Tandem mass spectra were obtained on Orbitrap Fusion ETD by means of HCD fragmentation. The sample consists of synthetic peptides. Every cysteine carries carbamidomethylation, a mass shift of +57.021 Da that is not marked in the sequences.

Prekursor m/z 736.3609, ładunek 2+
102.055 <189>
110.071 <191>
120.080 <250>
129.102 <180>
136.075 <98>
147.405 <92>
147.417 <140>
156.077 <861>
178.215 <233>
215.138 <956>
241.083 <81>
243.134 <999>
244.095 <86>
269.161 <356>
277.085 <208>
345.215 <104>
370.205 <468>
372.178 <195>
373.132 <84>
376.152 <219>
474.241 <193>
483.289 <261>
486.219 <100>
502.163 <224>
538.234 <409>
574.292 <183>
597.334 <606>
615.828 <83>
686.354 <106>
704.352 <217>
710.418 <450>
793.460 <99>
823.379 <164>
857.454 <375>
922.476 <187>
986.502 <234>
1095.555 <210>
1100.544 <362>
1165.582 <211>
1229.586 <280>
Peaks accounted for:
E immonium: 102.055
H immonium: 110.071
y1+: 156.077
a2+: 215.138
b2+: 243.134
internal EN: 244.095
y2+: 269.161
internal EM(ox): 277.085
y3+: 370.205
b3+: 372.178
internal EEN: 373.132
y4+: 483.289
b4+: 486.219
y5+: 597.334
precursor-CH4SO++: 704.352
y6+: 710.418
y7-CH4SO+: 793.460
y7+: 857.454
y8+: 986.502
y9+: 1100.544
y10-CH4SO+: 1165.582
y10+: 1229.586
Best candidate: LEENEM(ox)INLTLH
P(correct): 99%
Modified residues: oxidation on M6
Molecular formula: C62H102N16O23S
Calculated mass: 1470.7024 Da
Bonds covered: 10 of 11
Neutral mass: 1470.707 Da